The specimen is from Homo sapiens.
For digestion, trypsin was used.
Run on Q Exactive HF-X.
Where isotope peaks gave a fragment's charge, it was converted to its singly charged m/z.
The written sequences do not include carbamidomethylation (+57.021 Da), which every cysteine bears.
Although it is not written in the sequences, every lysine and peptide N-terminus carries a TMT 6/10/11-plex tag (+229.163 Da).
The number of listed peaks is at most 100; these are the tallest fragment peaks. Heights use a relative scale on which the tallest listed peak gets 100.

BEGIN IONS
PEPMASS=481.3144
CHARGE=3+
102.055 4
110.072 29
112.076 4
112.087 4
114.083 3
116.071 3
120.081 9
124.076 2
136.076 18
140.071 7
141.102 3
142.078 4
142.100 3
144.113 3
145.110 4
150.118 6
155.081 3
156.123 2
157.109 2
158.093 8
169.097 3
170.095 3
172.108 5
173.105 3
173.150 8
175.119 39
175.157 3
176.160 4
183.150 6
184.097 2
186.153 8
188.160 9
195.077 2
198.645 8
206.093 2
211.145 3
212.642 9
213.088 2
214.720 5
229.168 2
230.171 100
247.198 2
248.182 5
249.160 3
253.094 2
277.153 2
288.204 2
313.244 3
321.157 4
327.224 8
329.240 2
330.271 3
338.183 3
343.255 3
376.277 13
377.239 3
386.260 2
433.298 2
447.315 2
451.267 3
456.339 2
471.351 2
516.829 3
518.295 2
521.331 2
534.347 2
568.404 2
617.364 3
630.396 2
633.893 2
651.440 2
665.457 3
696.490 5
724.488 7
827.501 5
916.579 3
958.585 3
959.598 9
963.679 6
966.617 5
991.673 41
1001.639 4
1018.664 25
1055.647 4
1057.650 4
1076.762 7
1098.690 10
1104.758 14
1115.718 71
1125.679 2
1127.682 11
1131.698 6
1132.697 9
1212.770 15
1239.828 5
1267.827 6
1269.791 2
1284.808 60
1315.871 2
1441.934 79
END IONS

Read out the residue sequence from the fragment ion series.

Since the precursor at m/z 481.3144 has charge 3+, its neutral mass is 1440.921 Da.

y-ion ladder, read starting at the C-terminus, from H2O plus a proton (19.018):
y1 175.119: +156.101 = R
y2 338.183: +163.064 = Y
y3 451.267: +113.084 = L/I
y? 1018.664: +567.397 = an unread stretch
y? 1115.718: +97.054 = P
Gap between the last y ion and the whole peptide (MH+): 326.21 = P with the terminal +229.16

b ions read from the N-terminal end; the starting point is a proton (1.007):
b1 327.224: +326.217 = P with the terminal +229.16
b3 521.331: +194.107 = a mass that would fit P + P
b5 991.673: +470.342 = possibly K(+229.16) + L/I
b6 1104.758: +113.085 = L/I
b7 1267.827: +163.069 = Y
MH+ less water exceeds the last b ion by 156.09, corresponding to R

Joining the ladders at b 521.331 and y 1018.664: 97.06 = P

That gives PPP<470.342>LYR; these steps do not settle the rest. Leu and Ile weigh the same, so both are written L.

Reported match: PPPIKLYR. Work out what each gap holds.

The gap of 470.342 is IK(+229.16), calculated 470.342.
Whole peptide: calculated 1440.922 Da, measured 1440.921.

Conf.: near certain, 99%
Assignments: 175.119: y1, 338.183: y2, 451.267: y3, 1018.664: y6, 1115.718: y7, 327.224: b1, 521.331: b3, 991.673: b5, 1104.758: b6, 1267.827: b7, 157.109: y1-H2O, 158.093: y1-NH3, 321.157: y2-NH3, 1001.639: y6-NH3, 1098.690: y7-NH3, 963.679: a5, 1076.762: a6, 1239.828: a7, 1441.934: precursor, 568.404: int PIK, 665.457: int PPIK, 112.087: R-NH3 immonium, 136.076: Y immonium, 230.171: tag ion